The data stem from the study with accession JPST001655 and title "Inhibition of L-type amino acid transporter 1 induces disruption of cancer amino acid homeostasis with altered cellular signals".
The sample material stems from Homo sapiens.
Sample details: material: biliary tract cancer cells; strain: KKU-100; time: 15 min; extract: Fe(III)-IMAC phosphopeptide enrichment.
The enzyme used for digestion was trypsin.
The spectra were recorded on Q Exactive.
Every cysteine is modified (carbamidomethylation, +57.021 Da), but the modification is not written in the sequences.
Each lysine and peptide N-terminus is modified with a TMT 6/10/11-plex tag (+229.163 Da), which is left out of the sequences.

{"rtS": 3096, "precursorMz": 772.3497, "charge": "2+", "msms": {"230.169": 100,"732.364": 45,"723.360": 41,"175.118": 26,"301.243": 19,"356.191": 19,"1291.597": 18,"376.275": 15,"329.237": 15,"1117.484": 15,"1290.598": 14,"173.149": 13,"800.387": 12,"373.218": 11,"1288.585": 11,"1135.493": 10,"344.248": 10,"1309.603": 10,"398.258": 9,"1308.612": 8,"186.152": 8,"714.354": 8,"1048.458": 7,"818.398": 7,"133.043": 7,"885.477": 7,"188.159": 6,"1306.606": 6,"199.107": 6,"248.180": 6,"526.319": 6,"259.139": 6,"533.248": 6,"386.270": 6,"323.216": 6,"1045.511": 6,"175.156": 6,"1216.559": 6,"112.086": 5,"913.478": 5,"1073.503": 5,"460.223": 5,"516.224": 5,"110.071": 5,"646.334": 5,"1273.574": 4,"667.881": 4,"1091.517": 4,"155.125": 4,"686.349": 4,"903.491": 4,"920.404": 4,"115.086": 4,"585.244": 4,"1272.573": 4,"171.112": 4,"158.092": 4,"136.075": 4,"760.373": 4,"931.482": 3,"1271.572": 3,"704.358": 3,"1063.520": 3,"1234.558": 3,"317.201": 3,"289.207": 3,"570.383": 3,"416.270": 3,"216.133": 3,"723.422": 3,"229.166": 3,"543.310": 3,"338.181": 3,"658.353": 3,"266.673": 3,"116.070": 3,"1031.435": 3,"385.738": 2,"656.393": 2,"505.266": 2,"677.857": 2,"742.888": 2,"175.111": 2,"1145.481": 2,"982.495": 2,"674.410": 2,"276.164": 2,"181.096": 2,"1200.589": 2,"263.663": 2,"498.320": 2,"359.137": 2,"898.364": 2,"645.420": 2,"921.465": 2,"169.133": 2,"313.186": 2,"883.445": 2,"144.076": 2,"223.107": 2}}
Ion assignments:
175.118,y1+
276.164,y2+
373.218,y3+
533.248,y4+
646.334,y5+
760.373,y6+
920.404,y7+
1048.458,y8+
329.237,b1+
898.364,b5+
158.092,y1-NH3+
259.139,y2-NH3+
356.191,y3-NH3+
516.224,y4-NH3+
1031.435,y8-NH3+
1117.484,y9-H3PO4+
398.258,b2-H3PO4+
526.319,b3-H3PO4+
686.349,b4-H3PO4+
800.387,b5-H3PO4+
913.478,b6-H3PO4+
1073.503,b7-H3PO4+
301.243,a1+
723.360,precursor-H3PO4++
359.137,int(CPT)
112.086,imm R-NH3
133.043,imm C(cam)
230.169,whole tag
Candidates:
- VS(ph)QCNLCPTR (99%)
Mods: phosphorylation on S2
Formula: C56[13C]4H104N18[15N]O22PS2
Theoretical neutral mass: 1542.6887 Da
Precursor mass error: -2.5 ppm
Matched intensity: 48%
Bonds covered: 9 of 9
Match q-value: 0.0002
Source protein: SPATS2-like protein (SPATS2L, Q9NUQ6)
Location: 530-539
Precursor neutral mass: 1542.685 Da
Stretches of unproven order: none